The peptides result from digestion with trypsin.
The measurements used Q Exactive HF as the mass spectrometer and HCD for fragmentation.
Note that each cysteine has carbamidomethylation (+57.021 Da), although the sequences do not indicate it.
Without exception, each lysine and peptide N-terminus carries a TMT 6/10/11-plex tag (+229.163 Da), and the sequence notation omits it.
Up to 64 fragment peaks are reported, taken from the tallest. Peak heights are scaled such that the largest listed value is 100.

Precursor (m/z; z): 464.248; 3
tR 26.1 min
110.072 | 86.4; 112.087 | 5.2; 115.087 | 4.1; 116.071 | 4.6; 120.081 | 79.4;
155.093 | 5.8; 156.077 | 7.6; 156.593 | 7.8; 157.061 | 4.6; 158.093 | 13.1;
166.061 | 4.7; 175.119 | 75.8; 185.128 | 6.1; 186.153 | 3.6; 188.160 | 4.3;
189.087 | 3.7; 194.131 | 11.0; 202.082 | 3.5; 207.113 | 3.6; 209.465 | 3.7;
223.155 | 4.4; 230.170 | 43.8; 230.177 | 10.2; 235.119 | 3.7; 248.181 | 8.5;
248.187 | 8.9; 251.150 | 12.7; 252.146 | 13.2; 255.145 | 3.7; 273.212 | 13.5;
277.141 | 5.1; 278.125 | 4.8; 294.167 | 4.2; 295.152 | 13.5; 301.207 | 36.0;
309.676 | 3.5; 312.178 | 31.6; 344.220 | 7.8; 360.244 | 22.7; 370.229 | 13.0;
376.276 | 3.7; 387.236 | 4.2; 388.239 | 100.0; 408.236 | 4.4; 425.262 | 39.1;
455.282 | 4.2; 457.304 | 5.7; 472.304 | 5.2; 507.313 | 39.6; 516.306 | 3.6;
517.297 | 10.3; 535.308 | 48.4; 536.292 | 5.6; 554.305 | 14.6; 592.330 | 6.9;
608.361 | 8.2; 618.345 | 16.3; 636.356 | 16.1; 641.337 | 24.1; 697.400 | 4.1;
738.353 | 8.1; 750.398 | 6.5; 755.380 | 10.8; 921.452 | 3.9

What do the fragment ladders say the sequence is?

The precursor sits at m/z 464.248 with charge 3+, so the neutral mass is 1389.722 Da.

Reading from the C-terminal end, the y series starts at water plus a proton (19.018):
y1 175.119: +156.101 = R
y2 312.178: +137.059 = H
y3 425.262: +113.084 = L/I
y4 554.305: +129.043 = E
y5 641.337: +87.032 = S
y6 755.380: +114.043 = N
Taking the last y ion from MH+ leaves 635.35 = a stretch that the mass alone does not identify

b series, N-terminal residue first, counted from a proton (1.007):
b1 301.207: +300.200 = A with the terminal +229.16
b2 388.239: +87.032 = S
b3 535.308: +147.069 = F
b4 636.356: +101.048 = T
b5 750.398: +114.042 = N

Assigned peptide ASFTNSELHR, theoretical mass 1389.720 Da. The mass differences alone cannot distinguish L from I.

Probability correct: 99%
Peak assignments: Imm-H 110.072 | Imm-R-NH3 112.087 | Imm-F 120.081 | y2++ 156.593 | y1-NH3 158.093 | y1 175.119 | internal NS 202.082 | internal LH-CO 223.155 | tag ion 230.170 | internal LH 251.150 | a1 273.212 | y2-H2O 294.167 | y2-NH3 295.152 | b1 301.207 | y2 312.178 | a2 360.244 | b2-H2O 370.229 | b2 388.239 | y3-NH3 408.236 | y3 425.262 | a3 507.313 | b3-H2O 517.297 | b3 535.308 | y4-H2O 536.292 | y4 554.305 | a4 608.361 | b4-H2O 618.345 | b4 636.356 | y5 641.337 | y6-NH3 738.353 | b5 750.398 | y6 755.380